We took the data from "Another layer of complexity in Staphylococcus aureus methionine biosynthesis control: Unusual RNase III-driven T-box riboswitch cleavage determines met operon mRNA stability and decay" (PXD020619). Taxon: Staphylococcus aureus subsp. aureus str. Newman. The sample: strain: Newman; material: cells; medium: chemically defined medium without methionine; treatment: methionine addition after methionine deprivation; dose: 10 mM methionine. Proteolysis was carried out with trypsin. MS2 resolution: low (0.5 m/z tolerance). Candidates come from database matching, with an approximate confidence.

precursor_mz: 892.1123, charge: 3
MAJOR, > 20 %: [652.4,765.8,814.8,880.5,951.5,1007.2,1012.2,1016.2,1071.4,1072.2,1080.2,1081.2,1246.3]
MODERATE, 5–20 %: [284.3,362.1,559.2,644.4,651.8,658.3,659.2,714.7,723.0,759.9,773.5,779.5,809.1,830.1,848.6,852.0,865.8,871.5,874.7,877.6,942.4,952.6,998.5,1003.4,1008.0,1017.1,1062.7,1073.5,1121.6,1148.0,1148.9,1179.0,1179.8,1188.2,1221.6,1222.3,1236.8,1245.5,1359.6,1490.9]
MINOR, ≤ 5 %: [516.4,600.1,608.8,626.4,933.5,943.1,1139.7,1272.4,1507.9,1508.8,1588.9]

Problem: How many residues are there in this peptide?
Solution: 22 amino acid residues.

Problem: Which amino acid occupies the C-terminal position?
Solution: Arginine (R).

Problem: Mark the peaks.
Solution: 652.4 is y(5) | 951.5 is y(8) | 608.8 is y(10)^2 | 658.3 is y(11)^2 | 723.0 is y(12)^2 | 830.1 is y(14)^2 | 1016.2 is y(17)^2 | 1080.2 is y(18)^2 | 1148.0 is y(19)^2 | 765.8 is y(19)^3 | 1221.6 is y(20)^2 | 814.8 is y(20)^3 | 1272.4 is y(21)^2 | 848.6 is y(21)^3 | 516.4 is b(4) | 644.4 is b(5) | 773.5 is b(6) | 1359.6 is b(11) | 1012.2 is b(17)^2 | 1188.2 is b(20)^2 | 1245.5 is b(21)^2 | 933.5 is y(8)-18 | 1007.2 is y(17)-18^2 | 362.1 is b(3)-18 | 626.4 is b(5)-18 | 998.5 is b(8)-18 | 1179.0 is b(20)-18^2 | 1236.8 is b(21)-18^2 | 1003.4 is b(17)-18^2 or b(17)-17^2 | 952.6 is y(8) 13C

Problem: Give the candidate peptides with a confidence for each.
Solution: MTFK(+8)QEENTIEVVR(+10)PSDSK(+8)EDR(+10) (confidence 0.99)